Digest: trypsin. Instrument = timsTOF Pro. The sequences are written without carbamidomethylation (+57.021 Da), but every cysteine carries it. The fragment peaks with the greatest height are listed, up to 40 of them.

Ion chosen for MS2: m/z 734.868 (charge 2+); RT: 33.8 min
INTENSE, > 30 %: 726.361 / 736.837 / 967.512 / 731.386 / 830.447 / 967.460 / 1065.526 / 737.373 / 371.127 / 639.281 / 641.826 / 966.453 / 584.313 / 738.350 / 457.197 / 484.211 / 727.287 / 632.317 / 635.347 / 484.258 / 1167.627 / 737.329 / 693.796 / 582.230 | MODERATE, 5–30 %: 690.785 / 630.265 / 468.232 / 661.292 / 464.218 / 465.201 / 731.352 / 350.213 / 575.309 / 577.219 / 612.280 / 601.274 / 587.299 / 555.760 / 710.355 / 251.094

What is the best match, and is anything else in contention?
WDSIHVVEVQEK
Reliability: firm, 99%
Not ruled out: nothing close

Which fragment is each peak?
y5+ 632.317
y6+ 731.386
y7+ 830.447
y8+ 967.512
y8++ 484.258
y10+ 1167.627
y10++ 584.313
y11++ 641.826
b5+ 639.281
b6+ 738.350
b8+ 966.453
b9+ 1065.526
y10-H2O++ 575.309
b3-H2O+ 371.127
b4-H2O+ 484.211
a6+ 710.355
p-NH3++ 726.361
internal IHV 350.213

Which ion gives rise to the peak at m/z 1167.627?
m/z 1167.627 is due to y10+, that is, the last 10 residues (SIHVVEVQEK), charge 1+.

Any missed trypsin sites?
Missed sites: 0.

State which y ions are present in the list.
y5, y6, y7, y8, y10 and y11.

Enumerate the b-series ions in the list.
b5, b6, b8 and b9.